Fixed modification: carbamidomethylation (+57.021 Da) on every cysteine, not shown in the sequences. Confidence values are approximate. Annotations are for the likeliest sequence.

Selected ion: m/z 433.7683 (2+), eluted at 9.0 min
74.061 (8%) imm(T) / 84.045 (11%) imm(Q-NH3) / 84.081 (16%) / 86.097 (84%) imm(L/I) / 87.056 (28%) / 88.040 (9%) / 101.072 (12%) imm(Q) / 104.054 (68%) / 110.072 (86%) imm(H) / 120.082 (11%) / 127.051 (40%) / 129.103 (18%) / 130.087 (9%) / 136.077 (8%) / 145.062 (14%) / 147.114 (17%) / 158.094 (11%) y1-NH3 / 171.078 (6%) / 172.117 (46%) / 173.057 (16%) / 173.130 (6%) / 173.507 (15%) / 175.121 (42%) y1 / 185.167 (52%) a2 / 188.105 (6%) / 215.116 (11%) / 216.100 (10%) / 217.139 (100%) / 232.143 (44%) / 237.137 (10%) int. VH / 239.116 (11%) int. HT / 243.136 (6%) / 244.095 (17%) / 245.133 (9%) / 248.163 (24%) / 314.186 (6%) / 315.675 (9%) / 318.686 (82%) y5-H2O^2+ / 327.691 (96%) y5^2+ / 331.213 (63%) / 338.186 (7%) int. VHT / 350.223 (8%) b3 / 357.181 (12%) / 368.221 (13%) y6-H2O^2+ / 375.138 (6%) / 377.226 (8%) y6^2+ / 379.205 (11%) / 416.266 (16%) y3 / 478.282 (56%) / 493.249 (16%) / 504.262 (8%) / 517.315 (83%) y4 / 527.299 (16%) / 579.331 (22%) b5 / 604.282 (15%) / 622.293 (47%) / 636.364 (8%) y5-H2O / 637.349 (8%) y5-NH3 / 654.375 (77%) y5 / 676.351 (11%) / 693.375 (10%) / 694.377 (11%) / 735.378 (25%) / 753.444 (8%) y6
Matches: {"LVHTQIR": 0.99}
Mods: none; Molecular formula: C38H67N13O10; Calculated monoisotopic mass: 865.5134 Da; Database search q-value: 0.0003; Protein: Large ribosomal subunit protein uL3 (RPL3, P14126); Position in protein: 161-167; Measured neutral mass: 865.522 Da; Specificity: one end was not made by the enzyme; Order taken from the database: none

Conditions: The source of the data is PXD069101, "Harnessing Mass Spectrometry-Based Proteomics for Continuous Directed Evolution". Derived from Saccharomyces cerevisiae. Experimental condition: method: nano C18 LC, Orbitrap Fusion DDA, label-free. The proteins underwent trypsin digestion. Fragmentation was carried out by HCD.